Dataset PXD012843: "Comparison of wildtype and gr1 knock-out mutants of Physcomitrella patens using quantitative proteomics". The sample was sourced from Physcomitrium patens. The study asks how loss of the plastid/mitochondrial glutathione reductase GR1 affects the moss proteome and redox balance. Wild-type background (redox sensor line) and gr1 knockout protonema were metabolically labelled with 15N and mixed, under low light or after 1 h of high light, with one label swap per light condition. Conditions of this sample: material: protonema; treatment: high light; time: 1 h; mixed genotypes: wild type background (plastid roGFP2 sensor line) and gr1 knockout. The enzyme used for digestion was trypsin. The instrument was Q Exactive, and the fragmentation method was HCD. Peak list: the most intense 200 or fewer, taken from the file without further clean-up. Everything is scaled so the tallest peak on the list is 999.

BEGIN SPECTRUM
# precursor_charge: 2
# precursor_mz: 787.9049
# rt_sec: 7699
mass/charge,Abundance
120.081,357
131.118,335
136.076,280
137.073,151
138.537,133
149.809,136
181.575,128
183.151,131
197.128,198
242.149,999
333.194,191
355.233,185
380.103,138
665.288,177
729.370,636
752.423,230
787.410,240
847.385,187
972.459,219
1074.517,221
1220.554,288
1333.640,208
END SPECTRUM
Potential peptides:
1. IQIFTNEPVTC(cam)PR	0.90
Modified residues: carbamidomethylation on C11; Molecular formula: C69H111N19O21S; Error: +1.9 ppm; Intensity explained: 54%; Bonds covered: 4 of 12; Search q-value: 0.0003; Protein: Subtilisin-like protease (LOC112295146, A0A2K1J0K0); Protein positions: 649-661; Species: Physcomitrium patens; Observed mass: 1573.795 Da; Order taken from the database: I1-Q2, F4-T5, N6-E7, P8-R13
Peak annotations:
120.08 → imm. F
197.13 → internal PV
242.15 → b2
355.23 → b3
729.37 → y6
972.46 → y8
1220.55 → y10
1333.64 → y11